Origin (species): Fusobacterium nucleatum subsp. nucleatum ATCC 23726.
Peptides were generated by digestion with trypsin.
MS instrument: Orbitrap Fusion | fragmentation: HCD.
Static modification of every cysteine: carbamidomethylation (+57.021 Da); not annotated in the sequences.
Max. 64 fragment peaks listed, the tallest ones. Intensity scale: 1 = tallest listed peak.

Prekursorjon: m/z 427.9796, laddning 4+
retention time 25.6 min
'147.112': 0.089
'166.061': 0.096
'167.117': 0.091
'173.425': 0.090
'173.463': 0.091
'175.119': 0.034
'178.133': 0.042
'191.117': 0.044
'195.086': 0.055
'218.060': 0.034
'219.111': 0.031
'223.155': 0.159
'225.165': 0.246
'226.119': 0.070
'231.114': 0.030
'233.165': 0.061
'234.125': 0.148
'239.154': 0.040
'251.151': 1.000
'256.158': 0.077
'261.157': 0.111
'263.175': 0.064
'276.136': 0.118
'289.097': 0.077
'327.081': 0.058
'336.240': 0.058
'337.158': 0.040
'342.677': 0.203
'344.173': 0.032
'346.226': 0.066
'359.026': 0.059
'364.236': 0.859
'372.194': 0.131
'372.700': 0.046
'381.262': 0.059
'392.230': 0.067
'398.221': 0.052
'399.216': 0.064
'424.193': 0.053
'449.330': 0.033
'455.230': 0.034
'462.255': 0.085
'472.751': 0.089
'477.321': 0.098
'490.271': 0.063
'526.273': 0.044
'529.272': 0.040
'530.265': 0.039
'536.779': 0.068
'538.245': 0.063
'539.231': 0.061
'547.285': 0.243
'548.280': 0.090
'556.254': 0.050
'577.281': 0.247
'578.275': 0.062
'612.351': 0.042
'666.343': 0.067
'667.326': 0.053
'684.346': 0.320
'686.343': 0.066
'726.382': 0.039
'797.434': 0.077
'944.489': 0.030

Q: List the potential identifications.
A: {"LHIICGAFLHGTQNK": "99%"}

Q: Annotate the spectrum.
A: 147.112 [y(1)], 261.157 [y(2)], 490.271 [y(4)], 547.285 [y(5)], 684.346 [y(6)], 342.677 [y(6) 2+], 797.434 [y(7)], 399.216 [y(7) 2+], 944.489 [y(8)], 472.751 [y(8) 2+], 536.779 [y(10) 2+], 251.151 [b(2)], 364.236 [b(3)], 477.321 [b(4)], 372.194 [y(3)-NH3], 529.272 [y(5)-H2O], 530.265 [y(5)-NH3], 666.343 [y(6)-H2O], 667.326 [y(6)-NH3], 346.226 [b(3)-H2O], 223.155 [a(2)], 336.240 [a(3)], 218.060 [int(CG)], 276.136 [int(GAF)], 289.097 [int(CGA)], 398.221 [int(FLH)], 424.193 [int(HGTQ)]

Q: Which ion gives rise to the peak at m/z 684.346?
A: The peak at m/z 684.346 belongs to y(6), i.e. the last 6 residues (HGTQNK), charge 1+.

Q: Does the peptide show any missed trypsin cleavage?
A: Missed sites: 0.

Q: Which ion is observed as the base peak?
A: The ion observed at m/z 251.151 is b(2). It represents the first 2 residues (LH), charge 1+.